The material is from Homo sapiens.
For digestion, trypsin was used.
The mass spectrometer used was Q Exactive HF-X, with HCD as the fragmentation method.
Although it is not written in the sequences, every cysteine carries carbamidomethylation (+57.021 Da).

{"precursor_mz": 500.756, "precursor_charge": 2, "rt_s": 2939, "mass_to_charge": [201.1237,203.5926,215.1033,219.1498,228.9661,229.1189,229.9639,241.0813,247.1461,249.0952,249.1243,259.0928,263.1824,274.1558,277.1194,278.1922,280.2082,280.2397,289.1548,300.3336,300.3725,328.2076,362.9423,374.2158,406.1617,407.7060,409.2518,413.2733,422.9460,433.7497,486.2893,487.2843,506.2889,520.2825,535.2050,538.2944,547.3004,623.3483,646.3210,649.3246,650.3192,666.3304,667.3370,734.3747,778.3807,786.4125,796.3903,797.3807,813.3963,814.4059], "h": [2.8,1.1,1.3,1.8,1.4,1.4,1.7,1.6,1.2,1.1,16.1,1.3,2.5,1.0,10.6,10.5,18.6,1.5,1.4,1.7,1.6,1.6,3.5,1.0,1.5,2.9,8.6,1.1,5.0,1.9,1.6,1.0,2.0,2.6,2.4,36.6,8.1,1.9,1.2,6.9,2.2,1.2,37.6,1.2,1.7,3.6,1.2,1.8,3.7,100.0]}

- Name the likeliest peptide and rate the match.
  SVFEEEVR(+6.02) 99%

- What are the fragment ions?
  y2 = 280.2082, y3 = 409.2518, y4 = 538.2944, y5 = 667.3370, y6 = 814.4059, y6++ = 407.7060, y2-NH3 = 263.1824, y4-H2O = 520.2825, y5-H2O = 649.3246, y6-H2O = 796.3903, y6-NH3 = 797.3807, int. EV-CO = 201.1237, int. VF-CO = 219.1498, int. EV = 229.1189, int. EE-H2O = 241.0813, int. VF = 247.1461, int. FE-CO = 249.1243, int. EE = 259.0928, int. FE = 277.1194, int. FEE = 406.1617, int. FEEE = 535.2050